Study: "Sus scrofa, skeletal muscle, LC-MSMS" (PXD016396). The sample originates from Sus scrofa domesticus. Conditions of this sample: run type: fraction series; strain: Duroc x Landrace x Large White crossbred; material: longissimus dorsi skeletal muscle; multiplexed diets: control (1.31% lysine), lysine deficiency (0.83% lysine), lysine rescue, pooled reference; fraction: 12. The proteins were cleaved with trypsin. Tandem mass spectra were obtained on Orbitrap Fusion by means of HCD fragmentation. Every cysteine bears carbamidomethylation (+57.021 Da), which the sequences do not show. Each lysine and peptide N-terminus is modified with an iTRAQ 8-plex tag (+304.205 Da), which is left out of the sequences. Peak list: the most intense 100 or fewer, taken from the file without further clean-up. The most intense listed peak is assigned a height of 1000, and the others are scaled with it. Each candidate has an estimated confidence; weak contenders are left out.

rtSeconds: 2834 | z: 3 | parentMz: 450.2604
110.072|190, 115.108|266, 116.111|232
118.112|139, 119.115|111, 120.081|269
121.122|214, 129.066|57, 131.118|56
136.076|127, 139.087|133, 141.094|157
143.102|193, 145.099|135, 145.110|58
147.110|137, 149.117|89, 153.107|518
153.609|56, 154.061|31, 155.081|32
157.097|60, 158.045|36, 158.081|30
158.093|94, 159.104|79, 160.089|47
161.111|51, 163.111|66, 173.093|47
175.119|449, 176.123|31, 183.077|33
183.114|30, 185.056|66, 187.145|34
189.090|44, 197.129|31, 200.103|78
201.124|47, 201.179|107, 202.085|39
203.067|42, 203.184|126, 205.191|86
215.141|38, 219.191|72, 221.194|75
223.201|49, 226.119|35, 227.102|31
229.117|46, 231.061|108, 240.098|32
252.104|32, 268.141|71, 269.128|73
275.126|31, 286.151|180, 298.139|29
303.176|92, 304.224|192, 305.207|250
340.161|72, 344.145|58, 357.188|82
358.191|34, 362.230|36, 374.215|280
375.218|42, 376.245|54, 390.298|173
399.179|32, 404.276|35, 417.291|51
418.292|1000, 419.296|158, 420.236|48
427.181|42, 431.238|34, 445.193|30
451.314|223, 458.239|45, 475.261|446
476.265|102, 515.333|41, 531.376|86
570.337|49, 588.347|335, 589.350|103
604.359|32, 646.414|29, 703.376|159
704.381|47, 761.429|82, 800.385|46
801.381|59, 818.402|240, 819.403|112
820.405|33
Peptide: LIN[+0.9840]DLTAQR
Posterior probability: 0.99
Alternative assignments: none
Modifications: deamidation on N3
Formula: C51[13C]7H101N16[15N]O19
Matched intensity: 56%
Cleavages seen: 8 of 8
Fragment matches: 418.292 b1, 175.119 y1, 475.261 y4, 588.347 y5, 374.215 y3, 115.108 reporter, 818.402 y7, 116.111 reporter, 121.122 reporter, 286.151 y2-NH3, 390.298 a1, 703.376 y6, 419.296 b1 isotope, 118.112 reporter, 819.403 y7 isotope, 119.115 reporter, 231.061 N[+0.9840]D internal, 589.350 y5 isotope, 476.265 y4 isotope, 158.093 y1-NH3, 303.176 y2, 531.376 b2, 761.429 b4, 357.188 y3-NH3, 200.103 AQ internal, 801.381 y7-NH3, 344.145 IN[+0.9840]D internal, 570.337 y5-H2O, 704.381 y6 isotope, 173.093 TA internal, 201.124 IN[+0.9840]-CO internal, 800.385 y7-H2O, 229.117 IN[+0.9840] internal, 458.239 y4-NH3, 375.218 y3 isotope, 203.067 N[+0.9840]D-CO internal, 215.141 LT internal, 187.145 LT-CO internal, 358.191 y3-NH3 isotope, 820.405 y7 2nd isotope, 155.081 TA-H2O internal, 197.129 LT-H2O internal, 176.123 y1 isotope, 445.193 N[+0.9840]DLT internal, 646.414 b3